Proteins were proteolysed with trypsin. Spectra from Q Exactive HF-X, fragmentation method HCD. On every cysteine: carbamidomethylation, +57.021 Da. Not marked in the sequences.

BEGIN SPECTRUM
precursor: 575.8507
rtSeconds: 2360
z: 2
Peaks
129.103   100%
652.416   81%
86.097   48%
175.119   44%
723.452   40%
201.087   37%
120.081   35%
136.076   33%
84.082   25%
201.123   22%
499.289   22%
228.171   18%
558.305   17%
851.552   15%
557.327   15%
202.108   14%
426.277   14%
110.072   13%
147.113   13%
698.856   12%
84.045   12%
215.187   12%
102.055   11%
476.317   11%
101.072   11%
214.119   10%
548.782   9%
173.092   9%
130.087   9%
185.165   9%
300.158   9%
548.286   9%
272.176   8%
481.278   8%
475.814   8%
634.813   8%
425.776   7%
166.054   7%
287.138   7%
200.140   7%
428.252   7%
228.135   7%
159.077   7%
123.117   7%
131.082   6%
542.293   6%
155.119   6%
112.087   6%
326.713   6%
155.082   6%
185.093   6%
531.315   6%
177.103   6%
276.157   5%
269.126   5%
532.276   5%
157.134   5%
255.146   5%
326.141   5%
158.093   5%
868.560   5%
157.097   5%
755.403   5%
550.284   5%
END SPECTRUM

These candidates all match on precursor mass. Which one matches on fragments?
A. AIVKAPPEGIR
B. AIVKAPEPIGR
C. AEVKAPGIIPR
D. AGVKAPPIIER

Candidate C. The b and y ion matches total 1 for A, 1 for B, 12 for C and 2 for D.

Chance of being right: 99%
Fragment assignments:
m/z 652.416: y6
m/z 86.097: immonium L/I
m/z 175.119: y1
m/z 723.452: y7
m/z 201.087: b2
m/z 84.082: immonium K-NH3
m/z 499.289: b5
m/z 851.552: y8
m/z 426.277: y8++
m/z 84.045: immonium E-H2O
m/z 102.055: immonium E
m/z 173.092: a2
m/z 300.158: b3
m/z 272.176: y2
m/z 481.278: b5-H2O
m/z 475.814: y9++
m/z 428.252: b4
m/z 112.087: immonium R-NH3
m/z 326.713: y6++
m/z 255.146: y2-NH3
m/z 158.093: y1-NH3